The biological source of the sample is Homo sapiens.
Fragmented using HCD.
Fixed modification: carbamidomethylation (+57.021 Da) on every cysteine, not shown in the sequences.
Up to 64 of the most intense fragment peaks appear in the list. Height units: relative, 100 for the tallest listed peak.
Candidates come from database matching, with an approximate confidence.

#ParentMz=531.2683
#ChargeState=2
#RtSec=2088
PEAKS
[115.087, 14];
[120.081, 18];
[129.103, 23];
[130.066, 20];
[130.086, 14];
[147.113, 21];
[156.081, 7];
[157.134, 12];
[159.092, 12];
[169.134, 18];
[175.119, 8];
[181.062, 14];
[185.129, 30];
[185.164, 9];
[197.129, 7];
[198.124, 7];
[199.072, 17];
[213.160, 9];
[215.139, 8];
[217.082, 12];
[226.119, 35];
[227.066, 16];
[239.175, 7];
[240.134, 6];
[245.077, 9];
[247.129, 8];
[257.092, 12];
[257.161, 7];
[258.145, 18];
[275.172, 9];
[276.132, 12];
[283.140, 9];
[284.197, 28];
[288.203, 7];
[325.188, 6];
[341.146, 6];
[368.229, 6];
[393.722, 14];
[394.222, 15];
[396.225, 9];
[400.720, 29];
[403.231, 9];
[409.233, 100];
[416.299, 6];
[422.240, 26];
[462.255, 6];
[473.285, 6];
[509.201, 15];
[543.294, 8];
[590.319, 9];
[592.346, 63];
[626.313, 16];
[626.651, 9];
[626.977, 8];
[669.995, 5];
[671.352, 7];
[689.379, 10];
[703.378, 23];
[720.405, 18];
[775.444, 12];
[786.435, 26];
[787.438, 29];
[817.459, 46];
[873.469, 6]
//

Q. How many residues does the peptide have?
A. 9 residues.

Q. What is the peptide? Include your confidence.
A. EDPQGLFQK
Reliability: firm, 99%
Lower-ranked matches: none

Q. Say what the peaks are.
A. 147.113 [y1], 275.172 [y2], 422.240 [y3], 592.346 [y5], 720.405 [y6], 817.459 [y7], 409.233 [y7++], 245.077 [b2], 129.103 [y1-H2O], 130.086 [y1-NH3], 257.161 [y2-H2O], 258.145 [y2-NH3], 703.378 [y6-NH3], 400.720 [y7-NH3++], 227.066 [b2-H2O], 509.201 [b5-H2O], 217.082 [a2], 198.124 [int PQ-CO], 226.119 [int PQ], 276.132 [int FQ], 283.140 [int PQG], 341.146 [int DPQ], 396.225 [int PQGL], 543.294 [int PQGLF], 671.352 [int PQGLFQ], 120.081 [imm F]